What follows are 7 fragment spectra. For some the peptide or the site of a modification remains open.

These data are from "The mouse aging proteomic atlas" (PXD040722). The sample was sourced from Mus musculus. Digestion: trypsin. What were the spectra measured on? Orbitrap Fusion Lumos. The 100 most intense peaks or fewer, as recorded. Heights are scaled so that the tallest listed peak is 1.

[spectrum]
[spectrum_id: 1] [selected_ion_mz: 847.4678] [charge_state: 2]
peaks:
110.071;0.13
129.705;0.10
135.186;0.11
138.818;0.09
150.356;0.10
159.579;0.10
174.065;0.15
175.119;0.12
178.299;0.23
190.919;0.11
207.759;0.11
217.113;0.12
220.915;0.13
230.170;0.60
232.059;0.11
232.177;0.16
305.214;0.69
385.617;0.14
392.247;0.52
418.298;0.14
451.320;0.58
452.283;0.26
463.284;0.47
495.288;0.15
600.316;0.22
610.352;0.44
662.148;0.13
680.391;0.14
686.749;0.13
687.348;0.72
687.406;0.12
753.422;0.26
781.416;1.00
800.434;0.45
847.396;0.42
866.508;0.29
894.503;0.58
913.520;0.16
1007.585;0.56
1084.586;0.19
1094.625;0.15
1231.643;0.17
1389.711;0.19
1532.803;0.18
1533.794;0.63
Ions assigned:
781.416	b5
687.348	y3
305.214	cleaved tag
451.320	y1
894.503	b6
1007.585	b7
392.247	b1
463.284	b2
800.434	y4
610.352	b3
866.508	a6
753.422	a5
600.316	y2
1084.586	y7
1231.643	y8
913.520	y5
1094.625	b8
Best hit: [+304.2071]-SAFGNILSC[+45.9877]K[+304.2071] (highly likely, 90%)

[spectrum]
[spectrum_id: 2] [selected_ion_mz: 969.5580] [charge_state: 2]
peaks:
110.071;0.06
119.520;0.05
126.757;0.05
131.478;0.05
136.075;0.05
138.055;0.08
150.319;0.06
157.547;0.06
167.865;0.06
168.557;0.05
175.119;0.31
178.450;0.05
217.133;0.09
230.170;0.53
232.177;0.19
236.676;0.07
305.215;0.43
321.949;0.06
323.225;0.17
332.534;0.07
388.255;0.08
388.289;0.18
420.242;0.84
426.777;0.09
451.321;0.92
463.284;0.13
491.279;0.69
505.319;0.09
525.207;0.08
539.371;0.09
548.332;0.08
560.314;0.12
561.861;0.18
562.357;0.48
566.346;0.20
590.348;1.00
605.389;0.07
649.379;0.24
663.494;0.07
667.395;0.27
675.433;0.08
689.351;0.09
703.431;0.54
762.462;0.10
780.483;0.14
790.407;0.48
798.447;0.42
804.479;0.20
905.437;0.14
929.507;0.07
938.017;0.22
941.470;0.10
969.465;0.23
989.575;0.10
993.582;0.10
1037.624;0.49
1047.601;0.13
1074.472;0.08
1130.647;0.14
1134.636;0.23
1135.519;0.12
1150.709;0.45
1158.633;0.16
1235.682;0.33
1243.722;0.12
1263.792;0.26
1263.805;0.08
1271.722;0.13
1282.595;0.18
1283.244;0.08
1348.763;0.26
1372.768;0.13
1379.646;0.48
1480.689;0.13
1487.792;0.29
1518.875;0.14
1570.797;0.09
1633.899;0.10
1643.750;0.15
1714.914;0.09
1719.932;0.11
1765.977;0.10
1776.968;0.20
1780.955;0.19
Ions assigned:
590.348	b3
451.321	y1
420.242	b1
491.279	b2
703.431	b4
562.357	a3
305.215	cleaved tag
1235.682	y9
1487.792	b12
667.395	y3
1348.763	y10
649.379	y3-18
1134.636	y8
804.479	b5
566.346	y2
1158.633	b9
1518.875	y12
780.483	y4
463.284	a2
1372.768	b11
1047.601	y7
1271.722	b10
1243.722	a10
762.462	y4-18
675.433	a4
548.332	y2-18
Best hit: (+304.21)-DAVITSN(-17.03)GLLTDK(+304.21) (more likely than not, 70%); alternatively something else (less likely, 30%)

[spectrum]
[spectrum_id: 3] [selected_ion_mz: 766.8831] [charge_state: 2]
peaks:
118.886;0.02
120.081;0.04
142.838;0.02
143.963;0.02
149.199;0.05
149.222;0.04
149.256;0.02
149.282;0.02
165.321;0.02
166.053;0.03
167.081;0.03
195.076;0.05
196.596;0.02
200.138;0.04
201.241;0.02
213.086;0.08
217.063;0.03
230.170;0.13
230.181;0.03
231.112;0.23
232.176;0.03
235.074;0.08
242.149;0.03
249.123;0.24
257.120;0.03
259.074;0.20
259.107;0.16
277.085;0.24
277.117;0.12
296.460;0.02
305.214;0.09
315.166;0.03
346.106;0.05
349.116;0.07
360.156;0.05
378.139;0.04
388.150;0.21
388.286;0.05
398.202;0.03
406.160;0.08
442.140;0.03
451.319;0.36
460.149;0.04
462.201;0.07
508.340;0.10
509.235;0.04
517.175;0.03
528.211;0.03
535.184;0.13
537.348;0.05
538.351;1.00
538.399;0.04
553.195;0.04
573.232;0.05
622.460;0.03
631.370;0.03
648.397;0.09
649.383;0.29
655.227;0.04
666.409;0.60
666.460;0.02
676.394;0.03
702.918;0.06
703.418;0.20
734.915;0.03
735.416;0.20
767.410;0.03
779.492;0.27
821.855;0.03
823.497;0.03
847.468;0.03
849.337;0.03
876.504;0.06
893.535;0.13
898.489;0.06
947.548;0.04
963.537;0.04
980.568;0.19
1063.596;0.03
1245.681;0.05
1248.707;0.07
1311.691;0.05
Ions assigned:
538.351	y2
666.409	y3
451.319	y1
649.383	y3-17
779.492	y4
277.085	internal-EM(+15.99)
249.123	a2
388.150	b3-18
259.074	internal-EM(+15.99)-18
980.568	y6
259.107	b2-18
535.184	b4-18
893.535	y5
277.117	b2
648.397	y3-18
305.214	cleaved tag
406.160	b3
235.074	internal-M(+15.99)S
349.116	internal-M(+15.99)SN
462.201	internal-M(+15.99)SNL
876.504	y5-17
963.537	y6-17
120.081	F immonium
553.195	b4
217.063	internal-M(+15.99)S-18
242.149	internal-LQ
315.166	internal-SNL
849.337	b7-18
Best hit: EFEM(+15.99)SNLQSK(+304.21) (almost certain, 99%)
Theoretical neutral mass: 1531.7513 Da; Mass error: +0.2 ppm; Backbone bonds with an ion: 8 of 9

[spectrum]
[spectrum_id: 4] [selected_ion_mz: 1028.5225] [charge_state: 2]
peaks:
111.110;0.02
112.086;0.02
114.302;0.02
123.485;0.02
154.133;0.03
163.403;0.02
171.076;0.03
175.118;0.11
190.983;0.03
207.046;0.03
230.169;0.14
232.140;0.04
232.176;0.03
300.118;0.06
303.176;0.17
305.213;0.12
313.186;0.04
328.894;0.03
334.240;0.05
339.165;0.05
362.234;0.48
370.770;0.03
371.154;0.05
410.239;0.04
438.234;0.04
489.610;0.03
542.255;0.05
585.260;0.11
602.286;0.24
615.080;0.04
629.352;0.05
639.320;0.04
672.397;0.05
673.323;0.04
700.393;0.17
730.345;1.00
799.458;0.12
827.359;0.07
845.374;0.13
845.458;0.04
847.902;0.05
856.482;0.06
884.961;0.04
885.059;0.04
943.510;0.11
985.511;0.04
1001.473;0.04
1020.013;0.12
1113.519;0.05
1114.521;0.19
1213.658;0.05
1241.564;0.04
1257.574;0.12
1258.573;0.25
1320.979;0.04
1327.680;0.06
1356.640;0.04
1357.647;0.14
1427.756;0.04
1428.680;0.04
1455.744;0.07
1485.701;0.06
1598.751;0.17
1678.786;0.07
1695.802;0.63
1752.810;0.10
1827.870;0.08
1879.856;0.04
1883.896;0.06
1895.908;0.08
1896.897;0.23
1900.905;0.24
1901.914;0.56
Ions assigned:
730.345	y8
362.234	b1
602.286	y6
700.393	b5
303.176	y3
1020.013	precursor-17^2
1257.574	y14
305.213	cleaved tag
799.458	b6
175.118	y1
943.510	b8
585.260	y6-17
827.359	y9-17
856.482	b7
300.118	internal-P(+15.99)GE
371.154	internal-AP(+15.99)GE
847.902	y19^2
334.240	a1
1113.519	y12
629.352	b4
339.165	internal-PP(+15.99)GA
672.397	a5
1356.640	y15
232.140	y2
438.234	internal-PP(+15.99)GAV
673.323	y7
171.076	internal-P(+15.99)G
112.086	R-17 immonium
Best hit: (+304.21)-GPP(+15.99)GAVGSP(+15.99)GVNGAP(+15.99)GEAGR (more likely than not, 70%); alternatively something else (less likely, 30%)

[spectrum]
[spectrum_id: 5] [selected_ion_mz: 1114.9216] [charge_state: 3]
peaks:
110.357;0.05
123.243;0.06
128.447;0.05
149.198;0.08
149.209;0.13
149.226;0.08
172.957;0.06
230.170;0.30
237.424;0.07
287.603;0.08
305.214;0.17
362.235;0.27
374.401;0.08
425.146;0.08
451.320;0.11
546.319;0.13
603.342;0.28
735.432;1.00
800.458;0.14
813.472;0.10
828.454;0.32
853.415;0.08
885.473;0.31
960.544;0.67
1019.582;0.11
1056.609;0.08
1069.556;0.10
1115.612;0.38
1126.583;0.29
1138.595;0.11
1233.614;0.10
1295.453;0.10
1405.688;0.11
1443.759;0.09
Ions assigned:
735.432	y4
960.544	y7
828.454	b6
885.473	b7
1126.583	b10
603.342	b4
362.235	b1
305.214	cleaved tag
800.458	a6
546.319	b3
451.320	y1
1069.556	b9
Best hit: (+304.21)-GPSGPQGPSGPP(+15.99)GP(+15.99)K(+304.21)GNSGEPGAP(+15.99)GNK(+304.21) (less likely, 15%); alternatively (+304.21)-GPSGPQGPSGP(+15.99)P(+15.99)GPK(+304.21)GNSGEPGAP(+15.99)GNK(+304.21) (less likely, 15%); alternatively something else (more likely than not, 70%)
Positional isomers that this scan does not fully resolve.

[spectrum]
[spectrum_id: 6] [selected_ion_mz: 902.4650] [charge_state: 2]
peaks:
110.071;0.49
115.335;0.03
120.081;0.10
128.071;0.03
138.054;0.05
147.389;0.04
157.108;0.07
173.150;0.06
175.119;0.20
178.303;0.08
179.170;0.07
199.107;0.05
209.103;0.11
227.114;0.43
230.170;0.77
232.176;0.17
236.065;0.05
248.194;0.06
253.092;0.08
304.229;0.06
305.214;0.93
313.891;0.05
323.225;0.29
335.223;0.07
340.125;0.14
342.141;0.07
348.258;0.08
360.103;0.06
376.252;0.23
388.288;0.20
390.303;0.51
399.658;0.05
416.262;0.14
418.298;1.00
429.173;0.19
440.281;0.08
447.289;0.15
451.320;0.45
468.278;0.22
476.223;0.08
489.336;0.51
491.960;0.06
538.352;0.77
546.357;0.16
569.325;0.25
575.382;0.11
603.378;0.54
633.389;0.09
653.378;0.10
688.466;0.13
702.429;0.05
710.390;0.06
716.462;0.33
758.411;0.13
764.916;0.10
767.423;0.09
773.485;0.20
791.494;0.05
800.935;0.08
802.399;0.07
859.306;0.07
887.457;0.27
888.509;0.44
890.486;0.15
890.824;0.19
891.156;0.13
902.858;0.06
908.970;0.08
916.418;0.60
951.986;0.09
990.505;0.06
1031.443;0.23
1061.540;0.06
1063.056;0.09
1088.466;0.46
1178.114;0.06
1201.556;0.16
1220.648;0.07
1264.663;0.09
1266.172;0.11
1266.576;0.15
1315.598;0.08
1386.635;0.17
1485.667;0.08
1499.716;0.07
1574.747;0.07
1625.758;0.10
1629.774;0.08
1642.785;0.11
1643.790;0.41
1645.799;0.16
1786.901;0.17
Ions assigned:
418.298	b1
305.214	cleaved tag
538.352	y2
916.418	y5
603.378	b3
489.336	b2
390.303	a1
1088.466	y7
451.320	y1
888.509	b6
716.462	b4
1031.443	y6
773.485	b5
1386.635	y10
1201.556	y8
1266.576	b9
688.466	a4
575.382	a3
653.378	y3
767.423	y4
1315.598	y9
Best hit: [+304.2071]-IANLGN[+0.9840]C[+45.9877]NDSK[+304.2071] (highly likely, 90%)

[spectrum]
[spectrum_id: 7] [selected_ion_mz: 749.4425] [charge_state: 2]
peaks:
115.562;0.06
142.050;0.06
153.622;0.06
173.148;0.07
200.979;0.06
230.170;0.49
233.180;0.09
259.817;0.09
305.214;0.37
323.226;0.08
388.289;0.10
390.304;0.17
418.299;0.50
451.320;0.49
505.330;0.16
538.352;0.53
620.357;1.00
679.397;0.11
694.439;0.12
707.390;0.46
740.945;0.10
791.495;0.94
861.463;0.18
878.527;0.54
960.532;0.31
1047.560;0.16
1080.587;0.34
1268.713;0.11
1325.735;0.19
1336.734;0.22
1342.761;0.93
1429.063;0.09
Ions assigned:
620.357	b3
791.495	y5
878.527	y6
538.352	y2
418.299	b1
451.320	y1
707.390	b4
305.214	cleaved tag
1080.587	y8
960.532	b7
861.463	b6
390.304	a1
1047.560	b8
505.330	b2
694.439	y4
679.397	a4
Best hit: (+304.21)-LSDSPGVSK(+304.21) (almost certain, 99%)
Theoretical neutral mass: 1496.8696 Da; Mass error: +0.6 ppm; Backbone bonds with an ion: 8 of 8